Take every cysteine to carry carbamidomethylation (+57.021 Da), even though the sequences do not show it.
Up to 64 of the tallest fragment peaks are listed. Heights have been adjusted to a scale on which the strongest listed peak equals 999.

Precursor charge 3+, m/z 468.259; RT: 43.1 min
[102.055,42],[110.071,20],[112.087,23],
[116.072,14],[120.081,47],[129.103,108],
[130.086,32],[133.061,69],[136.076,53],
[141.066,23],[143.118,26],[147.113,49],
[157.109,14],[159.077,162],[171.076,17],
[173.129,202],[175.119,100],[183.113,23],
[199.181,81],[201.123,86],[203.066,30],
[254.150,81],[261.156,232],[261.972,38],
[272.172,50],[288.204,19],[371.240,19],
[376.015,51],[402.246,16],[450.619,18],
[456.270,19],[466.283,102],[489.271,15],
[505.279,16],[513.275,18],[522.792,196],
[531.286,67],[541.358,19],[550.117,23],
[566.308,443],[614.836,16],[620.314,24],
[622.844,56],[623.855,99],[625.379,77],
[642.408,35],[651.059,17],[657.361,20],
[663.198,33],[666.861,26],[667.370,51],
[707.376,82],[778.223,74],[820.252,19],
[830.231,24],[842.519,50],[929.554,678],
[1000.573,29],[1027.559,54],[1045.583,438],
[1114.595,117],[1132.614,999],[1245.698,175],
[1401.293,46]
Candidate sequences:
  ASLSN[Deamidated]STVTIRPR	0.99
Monoisotopic mass: 1401.7576 Da
Organism: Drosophila melanogaster
Neutral mass: 1401.755 Da
Residues the ladder does not order: A1-S2, L3-S4, I10-R11
Explained peaks: 112.087 (imm R-NH3) | 141.066 (b2-H2O) | 157.109 (y1-H2O) | 159.077 (b2) | 175.119 (y1) | 254.150 (b3-H2O) | 272.172 (y2) | 371.240 (y6++) | 456.270 (y8-H2O++) | 522.792 (y9++) | 541.358 (y4) | 566.308 (b11++) | 614.836 (b12++) | 622.844 (y11++) | 625.379 (y5-NH3) | 642.408 (y5) | 657.361 (y12-H2O++) | 842.519 (y7) | 929.554 (y8) | 1027.559 (y9-NH3)

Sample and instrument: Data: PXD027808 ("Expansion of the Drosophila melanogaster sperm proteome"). Organism(s): Drosophila melanogaster. Experimental condition: strain: w1118; material: sperm from seminal vesicles; time: 7 days old; medium: cornmeal medium. Protein digestion was performed with trypsin. Run on Q Exactive.